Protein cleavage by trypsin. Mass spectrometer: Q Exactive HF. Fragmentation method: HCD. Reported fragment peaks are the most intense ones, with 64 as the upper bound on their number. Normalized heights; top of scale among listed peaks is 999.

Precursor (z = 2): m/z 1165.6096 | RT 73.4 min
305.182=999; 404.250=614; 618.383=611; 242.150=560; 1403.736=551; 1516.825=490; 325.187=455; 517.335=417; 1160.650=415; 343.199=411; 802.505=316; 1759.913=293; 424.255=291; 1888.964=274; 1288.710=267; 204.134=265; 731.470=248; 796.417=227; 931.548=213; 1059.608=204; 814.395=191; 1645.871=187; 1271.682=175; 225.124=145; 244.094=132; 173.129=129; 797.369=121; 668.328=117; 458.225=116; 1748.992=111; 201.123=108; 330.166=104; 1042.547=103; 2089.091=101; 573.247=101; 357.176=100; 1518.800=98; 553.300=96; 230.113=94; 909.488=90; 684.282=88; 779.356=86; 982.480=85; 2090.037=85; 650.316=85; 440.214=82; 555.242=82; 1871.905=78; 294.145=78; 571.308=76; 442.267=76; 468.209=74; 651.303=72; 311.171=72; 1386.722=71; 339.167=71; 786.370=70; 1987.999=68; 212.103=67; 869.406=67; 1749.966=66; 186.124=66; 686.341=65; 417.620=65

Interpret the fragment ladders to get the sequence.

The precursor at m/z 1165.6096 with charge 2+ has a neutral mass of 2329.205 Da.

y series, reading in from the C-terminus, initial value water plus a proton (19.018):
y2 204.134: +185.116 = possibly G + K
y3 305.182: +101.048 = T
y4 404.250: +99.068 = V
y5 517.335: +113.085 = L/I
y6 618.383: +101.048 = T
y7 731.470: +113.087 = L/I
y8 802.505: +71.035 = A
y9 931.548: +129.043 = E
y10 1059.608: +128.060 = Q
y11 1160.650: +101.042 = T
y12 1288.710: +128.060 = Q
y13 1403.736: +115.026 = D
y14 1516.825: +113.089 = L/I
y15 1645.871: +129.046 = E
y16 1759.913: +114.042 = N
y17 1888.964: +129.051 = E
Beyond the last y ion, up to the whole peptide (MH+): 441.25 = an unresolved gap

From the N-terminus, the b series, with one proton (1.007) as its origin:
b2 242.150: +241.143 = possibly L/I + Q
b3 343.199: +101.049 = T
b4 442.267: +99.068 = V
b5 571.308: +129.041 = E
b7 814.395: +243.087 = possibly D + Q, or E + N, or G + W

Partial sequence: [241.143 Da]TVENELDQTQEALTLVT[185.116 Da]. Leu and Ile weigh the same, so both are written L.

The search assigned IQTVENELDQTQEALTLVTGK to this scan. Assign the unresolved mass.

The gap of 241.143 is IQ, calculated 241.143.
The gap of 185.116 is GK, calculated 185.116.
The whole peptide comes to 2329.201 Da, against 2329.205 measured.

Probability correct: 99%
Ions assigned:
| m/z | ion |
|---|---|
| 173.129 | internal-TV-CO |
| 186.124 | y2-H2O |
| 201.123 | internal-TV |
| 204.134 | y2 |
| 212.103 | internal-QT-H2O |
| 225.124 | b2-NH3 |
| 230.113 | internal-QT |
| 242.150 | b2 |
| 244.094 | internal-EN |
| 305.182 | y3 |
| 325.187 | b3-H2O |
| 330.166 | internal-TVE |
| 339.167 | internal-NEL-H2O |
| 343.199 | b3 |
| 357.176 | internal-NEL |
| 404.250 | y4 |
| 424.255 | b4-H2O |
| 442.267 | b4 |
| 458.225 | internal-QTVE |
| 517.335 | y5 |
| 553.300 | b5-H2O |
| 571.308 | b5 |
| 618.383 | y6 |
| 668.328 | b6-NH3 |
| 731.470 | y7 |
| 797.369 | b7-NH3 |
| 802.505 | y8 |
| 814.395 | b7 |
| 931.548 | y9 |
| 1059.608 | y10 |
| 1160.650 | y11 |
| 1271.682 | y12-NH3 |
| 1288.710 | y12 |
| 1386.722 | y13-NH3 |
| 1403.736 | y13 |
| 1516.825 | y14 |
| 1645.871 | y15 |
| 1759.913 | y16 |
| 1888.964 | y17 |